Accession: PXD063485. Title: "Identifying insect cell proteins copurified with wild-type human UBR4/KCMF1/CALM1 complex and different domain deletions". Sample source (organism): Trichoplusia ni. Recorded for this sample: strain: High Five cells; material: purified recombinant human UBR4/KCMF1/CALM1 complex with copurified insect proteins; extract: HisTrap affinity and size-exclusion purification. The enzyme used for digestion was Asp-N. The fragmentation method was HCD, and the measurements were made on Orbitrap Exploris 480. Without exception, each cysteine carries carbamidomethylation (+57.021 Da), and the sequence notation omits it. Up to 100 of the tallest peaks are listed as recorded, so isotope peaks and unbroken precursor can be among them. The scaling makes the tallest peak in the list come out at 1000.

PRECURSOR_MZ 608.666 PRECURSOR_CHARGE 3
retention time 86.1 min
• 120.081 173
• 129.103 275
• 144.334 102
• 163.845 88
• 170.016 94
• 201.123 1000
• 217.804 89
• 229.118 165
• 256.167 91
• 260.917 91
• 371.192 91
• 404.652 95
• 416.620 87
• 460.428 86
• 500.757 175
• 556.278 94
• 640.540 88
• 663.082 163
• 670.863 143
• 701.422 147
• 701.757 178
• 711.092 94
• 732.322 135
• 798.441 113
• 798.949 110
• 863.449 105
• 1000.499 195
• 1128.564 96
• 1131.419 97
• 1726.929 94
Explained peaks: 863.45 y(9) | 1000.50 y(10) | 500.76 y(10) 2+ | 1128.56 y(11) | 670.86 y(13) 2+ | 798.44 y(16) 2+ | 229.12 b(2) | 371.19 b(4) | 129.10 y(1)-H2O | 556.28 y(11)-NH3 2+ | 201.12 a(2) | 256.17 internal IAA | 798.95 y(16) 2+ isotope
Possible sequences:
#1 DIAALLVQHGADVTATTK [probable]
Share of listed intensity explained: 58% | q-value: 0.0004 | Source protein: Ankyrin-1-like isoform X1 (LOC113497879, A0A7E5VYS0) | Protein's organism: Trichoplusia ni